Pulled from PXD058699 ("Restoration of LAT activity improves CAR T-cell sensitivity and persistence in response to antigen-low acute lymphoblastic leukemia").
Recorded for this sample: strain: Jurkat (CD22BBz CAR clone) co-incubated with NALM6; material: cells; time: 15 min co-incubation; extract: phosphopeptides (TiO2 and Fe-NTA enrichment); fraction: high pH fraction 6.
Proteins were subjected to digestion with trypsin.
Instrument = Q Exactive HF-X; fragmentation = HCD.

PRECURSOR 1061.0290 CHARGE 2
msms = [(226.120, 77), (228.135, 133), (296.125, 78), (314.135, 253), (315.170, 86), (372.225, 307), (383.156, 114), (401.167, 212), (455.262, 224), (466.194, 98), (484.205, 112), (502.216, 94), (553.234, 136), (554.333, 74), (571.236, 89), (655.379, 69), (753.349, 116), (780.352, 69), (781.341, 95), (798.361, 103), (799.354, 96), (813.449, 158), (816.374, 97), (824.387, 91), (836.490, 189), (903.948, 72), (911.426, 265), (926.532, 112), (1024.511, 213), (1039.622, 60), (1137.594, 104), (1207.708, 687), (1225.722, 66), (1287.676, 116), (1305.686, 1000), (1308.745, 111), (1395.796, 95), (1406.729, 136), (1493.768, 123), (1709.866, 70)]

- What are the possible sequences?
  LNSPTDSTPALLSATVT(+79.97)PQK (firm)

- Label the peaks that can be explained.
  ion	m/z
y(12)	1305.686
y(12)-H3PO4	1207.708
y(3)	372.225
y(8)	911.426
PTD internal	314.135
y(4)-H3PO4	455.262
y(9)	1024.511
SPTD internal	401.167
y(8)-H3PO4	813.449
y(13)	1406.729
y(4)	553.234
b(2)	228.135
y(14)	1493.768
y(12)-H2O	1287.676
y(6)	753.349
y(9)-H3PO4	926.532
y(13)-H3PO4	1308.745
y(10)	1137.594
b(8)-H2O	798.361
b(8)	816.374
b(8)-NH3	799.354
y(14)-H3PO4	1395.796
PTDST internal	502.216
y(7)	824.387
b(3)	315.170
PTD-H2O internal	296.125
PQ internal	226.120
y(5)-H3PO4	554.333
y(17)^2	903.948
y(6)-H3PO4	655.379
y(10)-H3PO4	1039.622

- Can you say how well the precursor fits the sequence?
  The m/z calculates to 1061.0274, so the error is +1.5 ppm.

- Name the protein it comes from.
  Regulator of cell cycle RGCC (RGCC, Q9H4X1), residues 95 to 114.